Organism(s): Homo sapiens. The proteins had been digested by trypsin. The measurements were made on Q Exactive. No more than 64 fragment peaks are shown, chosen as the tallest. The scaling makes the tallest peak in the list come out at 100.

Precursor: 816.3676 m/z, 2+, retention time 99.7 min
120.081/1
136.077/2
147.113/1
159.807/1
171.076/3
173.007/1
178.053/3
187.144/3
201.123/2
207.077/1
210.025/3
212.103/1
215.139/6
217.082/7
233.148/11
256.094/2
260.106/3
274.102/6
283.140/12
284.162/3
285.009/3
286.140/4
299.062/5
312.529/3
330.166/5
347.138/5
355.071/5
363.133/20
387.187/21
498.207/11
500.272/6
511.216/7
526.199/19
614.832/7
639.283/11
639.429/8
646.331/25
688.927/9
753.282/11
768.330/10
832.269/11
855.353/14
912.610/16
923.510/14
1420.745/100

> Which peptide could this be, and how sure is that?
  M(+15.99)SQYLESMQIGDTI	99%

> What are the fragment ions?
* 646.331 = y(6)
* 387.187 = y(4)-H2O
* 363.133 = b(3)
* 526.199 = b(4)
* 855.353 = b(7)
* 639.283 = b(5)
* 233.148 = y(2)
* 768.330 = b(6)
* 215.139 = y(2)-H2O
* 500.272 = y(5)-H2O
* 274.102 = int GDT
* 347.138 = int SMQ
* 330.166 = y(3)-H2O
* 286.140 = int IGD
* 171.076 = b(2)-CH4SO
* 136.077 = imm(Y)
* 256.094 = int GDT-H2O
* 207.077 = a(2)

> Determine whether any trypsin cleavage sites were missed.
There are none.